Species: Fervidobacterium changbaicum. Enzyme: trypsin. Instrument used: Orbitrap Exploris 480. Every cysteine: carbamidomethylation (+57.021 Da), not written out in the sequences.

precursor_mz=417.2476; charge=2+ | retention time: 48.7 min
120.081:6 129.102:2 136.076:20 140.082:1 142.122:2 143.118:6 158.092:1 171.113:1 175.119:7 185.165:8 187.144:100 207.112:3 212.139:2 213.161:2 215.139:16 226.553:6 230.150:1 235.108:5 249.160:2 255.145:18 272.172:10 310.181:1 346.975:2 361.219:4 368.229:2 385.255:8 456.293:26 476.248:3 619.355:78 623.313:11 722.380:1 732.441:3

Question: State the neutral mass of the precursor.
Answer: 832.481 Da [(m/z − 1.00728) × 2].

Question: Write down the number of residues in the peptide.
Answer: A total of 7 residues.

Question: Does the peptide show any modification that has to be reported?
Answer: Modifications to report: none.

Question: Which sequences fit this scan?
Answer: TLYALPR 0.99

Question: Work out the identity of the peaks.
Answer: 136.08 [imm(Y)], 158.09 [y1-NH3], 175.12 [y1], 187.14 [a2], 207.11 [internal YA-CO], 215.14 [b2], 235.11 [internal YA], 255.15 [y2-NH3], 272.17 [y2], 310.18 [y5²⁺], 368.23 [y3-NH3], 385.26 [y3], 456.29 [y4], 619.36 [y5], 732.44 [y6]

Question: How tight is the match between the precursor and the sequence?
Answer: Calculation gives m/z 417.2476, hence an error of 0.0 ppm.

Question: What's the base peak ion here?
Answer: m/z 187.144 is a2: the first 2 residues (TL), charge 1+, minus CO.

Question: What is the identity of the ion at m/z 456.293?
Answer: Ion y4 is the peak at m/z 456.293: the last 4 residues (ALPR), charge 1+.

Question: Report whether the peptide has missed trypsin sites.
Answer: None.